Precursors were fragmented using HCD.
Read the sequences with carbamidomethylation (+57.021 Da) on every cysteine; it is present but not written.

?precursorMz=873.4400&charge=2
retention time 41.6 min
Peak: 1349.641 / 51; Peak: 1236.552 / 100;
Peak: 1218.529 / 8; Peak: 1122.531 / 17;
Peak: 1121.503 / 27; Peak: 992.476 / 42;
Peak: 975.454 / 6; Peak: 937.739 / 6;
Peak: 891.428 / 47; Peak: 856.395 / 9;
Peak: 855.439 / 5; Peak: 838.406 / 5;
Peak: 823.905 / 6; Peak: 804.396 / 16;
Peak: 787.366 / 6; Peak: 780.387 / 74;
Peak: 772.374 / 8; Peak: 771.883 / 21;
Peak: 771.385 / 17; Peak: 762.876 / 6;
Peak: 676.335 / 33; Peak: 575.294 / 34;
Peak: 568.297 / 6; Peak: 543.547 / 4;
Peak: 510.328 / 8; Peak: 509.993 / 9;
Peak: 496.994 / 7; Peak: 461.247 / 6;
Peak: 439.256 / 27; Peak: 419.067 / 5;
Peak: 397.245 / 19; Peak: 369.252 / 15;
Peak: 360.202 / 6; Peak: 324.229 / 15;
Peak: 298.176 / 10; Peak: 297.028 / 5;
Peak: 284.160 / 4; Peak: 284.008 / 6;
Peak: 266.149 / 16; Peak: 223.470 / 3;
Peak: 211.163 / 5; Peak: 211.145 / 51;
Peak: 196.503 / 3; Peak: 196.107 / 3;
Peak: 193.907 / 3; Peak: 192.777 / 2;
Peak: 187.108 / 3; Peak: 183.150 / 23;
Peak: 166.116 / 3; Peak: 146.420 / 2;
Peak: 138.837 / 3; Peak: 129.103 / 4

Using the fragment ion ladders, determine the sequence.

For the precursor at m/z 873.4400 in charge state 2+, the neutral mass is 1744.865 Da.

y series, C-terminal residue first, counted from water plus a proton (19.018):
y ion 360.202: +341.184 = unidentified residues
y ion 461.247: +101.045 = T
y ion 575.294: +114.047 = maybe N, or G + G
y ion 676.335: +101.041 = T
y ion 804.396: +128.061 = Q
y ion 891.428: +87.032 = S
y ion 992.476: +101.048 = T
y ion 1121.503: +129.027 = E
Delta (MH+ - last y): 624.37 = unidentified residues

From the N-terminus, the b series, with one proton (1.007) as its origin:
b2 187.108: +186.101 = tentatively S + V, order unknown
b3 284.160: +97.052 = P
b4 397.245: +113.085 = L/I
b5 510.328: +113.083 = L/I
b ion 855.439: +345.111 = unidentified residues

Between the cleavages of b 510.328 and y 1121.503, by the precursor mass: 115.05 = D

Putting the steps together: (186.101 Da)PLLDETSQT(114.047 Da)T(341.184 Da). This is not a full sequence. Each L may be isoleucine.

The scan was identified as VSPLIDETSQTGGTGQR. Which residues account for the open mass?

- VS: calculated 186.100, observed 186.101
- GG: calculated 114.043, observed 114.047
- GQR: calculated 341.181, observed 341.184
Whole peptide: calculated 1744.859 Da, measured 1744.865.

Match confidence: 0.99
Fragment assignments: y3 = 360.202; y4 = 461.247; y6 = 575.294; y7 = 676.335; y8 = 804.396; y9 = 891.428; y10 = 992.476; y11 = 1121.503; y12 = 1236.552; y13 = 1349.641; y15^2+ = 780.387; y16^2+ = 823.905; b2 = 187.108; b3 = 284.160; b4 = 397.245; b5 = 510.328; b8 = 855.439; y8-17 = 787.366; y10-17 = 975.454; y12-18 = 1218.529; y15-18^2+ = 771.385; y15-17^2+ = 771.883; b3-18 = 266.149; a4 = 369.252; internal-PL-28 = 183.150; internal-PL = 211.145; internal-SPL = 298.176; internal-PLI = 324.229; internal-PLID = 439.256; internal-PLIDE = 568.297